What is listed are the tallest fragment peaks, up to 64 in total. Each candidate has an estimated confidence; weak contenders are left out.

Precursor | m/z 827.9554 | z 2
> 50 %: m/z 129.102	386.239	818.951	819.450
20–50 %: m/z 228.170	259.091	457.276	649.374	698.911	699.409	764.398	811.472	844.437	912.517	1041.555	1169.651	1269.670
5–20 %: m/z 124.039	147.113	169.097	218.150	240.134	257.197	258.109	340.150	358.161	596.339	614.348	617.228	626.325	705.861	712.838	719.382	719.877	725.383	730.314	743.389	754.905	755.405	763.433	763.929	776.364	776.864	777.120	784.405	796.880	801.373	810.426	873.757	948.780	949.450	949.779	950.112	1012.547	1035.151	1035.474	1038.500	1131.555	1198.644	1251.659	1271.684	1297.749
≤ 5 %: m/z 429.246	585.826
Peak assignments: 147.11 -> y1 +K, 218.15 -> y2 +A, 386.24 -> y4 +PA, 457.28 -> y5 +A, 811.47 -> y9, 912.52 -> y10 +T, 1041.56 -> y11 +E, 1169.65 -> y12 +K, 1297.75 -> y13 +K, 649.37 -> y13^2, 698.91 -> y14^2 +V, 763.43 -> y15^2 +E, 259.09 -> b2 +EE, 358.16 -> b3 +V, 614.35 -> b5 +KK, 743.39 -> b6 +E, 844.44 -> b7 +T, 1198.64 -> b11, 1269.67 -> b12 +A, 719.38 -> b14^2 +PA, 754.91 -> b15^2 +A, 129.10 -> y1-H2O, 340.15 -> b3-H2O, 596.34 -> b5-H2O, 725.38 -> b6-H2O, 1251.66 -> b12-H2O, 626.33 -> b12-H2O^2, 818.95 -> p-H2O^2, 819.45 -> p-NH3^2, 169.10 -> internal-PA, 228.17 -> internal-VK, 240.13 -> internal-APA, 257.20 -> internal-KK, 699.41 -> y14^2 M+1, 719.88 -> b14^2 M+1, 755.41 -> b15^2 M+1, 763.93 -> y15^2 M+1
First choice: EEVKKETPASVAPAAK
Certainty: almost certain, 99%
Error: +1.5 ppm | Bond coverage: 11 of 15 | Taxon: Bacteroides intestinalis | Residues whose order the peaks leave open: P8-V11, P13-A14

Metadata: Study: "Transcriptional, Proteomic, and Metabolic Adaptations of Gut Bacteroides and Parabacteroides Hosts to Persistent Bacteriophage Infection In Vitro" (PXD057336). Proteolysis was carried out with trypsin. The spectra come from Orbitrap Exploris 480, and fragmentation was by HCD.